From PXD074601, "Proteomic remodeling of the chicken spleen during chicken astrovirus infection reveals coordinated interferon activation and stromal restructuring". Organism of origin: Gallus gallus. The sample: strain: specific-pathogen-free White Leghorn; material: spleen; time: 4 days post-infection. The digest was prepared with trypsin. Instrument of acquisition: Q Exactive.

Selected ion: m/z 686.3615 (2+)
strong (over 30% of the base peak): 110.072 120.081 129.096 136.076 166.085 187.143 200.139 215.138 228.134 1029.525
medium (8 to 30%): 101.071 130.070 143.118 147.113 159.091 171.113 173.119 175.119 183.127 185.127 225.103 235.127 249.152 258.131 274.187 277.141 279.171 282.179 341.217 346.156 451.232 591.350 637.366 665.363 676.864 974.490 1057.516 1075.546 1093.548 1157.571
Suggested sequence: TLAELHPETTLF
Assignment confidence: 70%
Lower-ranked matches: none
Labelled peaks:
mz,ion
166.09,y(1) +F
279.17,y(2) +L
1157.57,y(10)
215.14,b(2) +TL
665.36,b(6)
1093.55,b(10)
974.49,b(9)-H2O
1075.55,b(10)-H2O
187.14,a(2)
637.37,a(6)
185.13,LA internal
451.23,AELH internal
110.07,immonium H
120.08,immonium F